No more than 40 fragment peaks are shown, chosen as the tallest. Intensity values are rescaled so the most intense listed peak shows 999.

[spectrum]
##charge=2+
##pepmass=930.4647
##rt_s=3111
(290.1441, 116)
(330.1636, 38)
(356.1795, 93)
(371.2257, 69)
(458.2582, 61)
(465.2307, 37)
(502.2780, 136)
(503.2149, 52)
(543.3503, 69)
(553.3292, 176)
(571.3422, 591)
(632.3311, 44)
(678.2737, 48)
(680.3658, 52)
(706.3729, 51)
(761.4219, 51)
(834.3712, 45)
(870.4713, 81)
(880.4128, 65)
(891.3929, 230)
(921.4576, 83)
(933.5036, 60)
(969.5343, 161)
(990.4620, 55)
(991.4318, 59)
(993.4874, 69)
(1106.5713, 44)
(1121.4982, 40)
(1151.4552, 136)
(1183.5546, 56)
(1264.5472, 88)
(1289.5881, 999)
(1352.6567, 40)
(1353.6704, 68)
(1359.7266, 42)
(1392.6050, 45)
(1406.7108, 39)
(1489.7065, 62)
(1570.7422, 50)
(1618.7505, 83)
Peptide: KLESLPAMVGGVWSDDR - high
PTMs: none
Chemical formula: C81H130N22O26S
Precursor error: -5.3 ppm
Observed mass: 1858.915 Da
Order not shown by the fragments: K1-L2, P6-A7, G11-V12, W13-D15, D16-R17
Assigned peaks: 290.1441 is y2, 678.2737 is y5, 834.3712 is y7, 891.3929 is y8, 990.4620 is y9, 1121.4982 is y10, 1289.5881 is y12, 1489.7065 is y14, 1618.7505 is y15, 371.2257 is b3, 458.2582 is b4, 571.3422 is b5, 870.4713 is b8, 969.5343 is b9, 553.3292 is b5-H2O, 543.3503 is a5, 921.4576 is precursor-H2O++, 330.1636 is internal-LES
Probable second peptide in the scan: SLYTQLC[+57.0215]QDDMPMVR, charge 2, m/z 928.92; its peaks: 465.2307 is b4, 502.2780 is y4, 706.3729 is b6, 991.4318 is y8, 1151.4552 is y9, 1264.5472 is y10, 1392.6050 is y11

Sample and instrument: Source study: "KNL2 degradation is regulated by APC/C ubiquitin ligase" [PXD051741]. The sample was obtained from Arabidopsis thaliana. Enzyme used for proteolysis: trypsin. Source instrument: maXis.